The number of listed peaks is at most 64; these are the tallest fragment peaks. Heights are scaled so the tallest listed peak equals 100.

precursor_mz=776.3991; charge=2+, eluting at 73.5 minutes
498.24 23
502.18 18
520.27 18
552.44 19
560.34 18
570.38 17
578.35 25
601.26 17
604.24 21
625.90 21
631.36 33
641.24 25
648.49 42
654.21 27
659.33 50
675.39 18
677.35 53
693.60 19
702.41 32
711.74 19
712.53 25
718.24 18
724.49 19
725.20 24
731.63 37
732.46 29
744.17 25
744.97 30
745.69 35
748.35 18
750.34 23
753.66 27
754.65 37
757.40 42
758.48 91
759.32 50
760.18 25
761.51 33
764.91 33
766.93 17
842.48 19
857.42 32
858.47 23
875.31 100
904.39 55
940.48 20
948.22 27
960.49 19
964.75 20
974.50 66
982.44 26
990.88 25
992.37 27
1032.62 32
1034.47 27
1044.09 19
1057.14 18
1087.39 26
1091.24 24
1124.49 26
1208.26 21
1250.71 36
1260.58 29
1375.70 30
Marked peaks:
520.27,y5
648.49,y6
761.51,y7
875.31,y8
974.50,y9
1087.39,y10
1250.71,y11
578.35,b5
677.35,b6
904.39,b8
1032.62,b9
1260.58,b11
1375.70,b12
502.18,y5-H2O
560.34,b5-H2O
659.33,b6-H2O
Top hit: TTVYIVNIQDIDSA
Conf.: 99%
Modified residues: none
Molecular formula: C68H110N16O25
Error: +0.5 ppm
Explained intensity: 33%
Bond coverage: 9 of 13
Peptide ends: one end was not made by the enzyme
Order not shown by the fragments: T1-V3, D10-I11, S13-A14

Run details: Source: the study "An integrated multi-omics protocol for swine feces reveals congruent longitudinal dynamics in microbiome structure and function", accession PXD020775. The sample was taken from Sus scrofa domesticus. A multi-omics pipeline (16S rRNA gene sequencing, metaproteomics, metabolomics) was developed for deep-frozen swine feces to follow the healthy fecal microbiome of three mock-infected pigs over 30 days. This dataset holds the metaproteome of one fecal sample from day 30, separated on a gel lane cut into 10 slices. Conditions of this sample: strain: German landrace; material: feces; health: healthy; time: day 30; extract: TRIzol protein extract, in-gel tryptic digest; fraction: gel slice 03. Enzymatic digestion was performed using trypsin. Run on LTQ Orbitrap Velos, fragmented with CID. The fragment scans are low resolution (about ±0.5 m/z).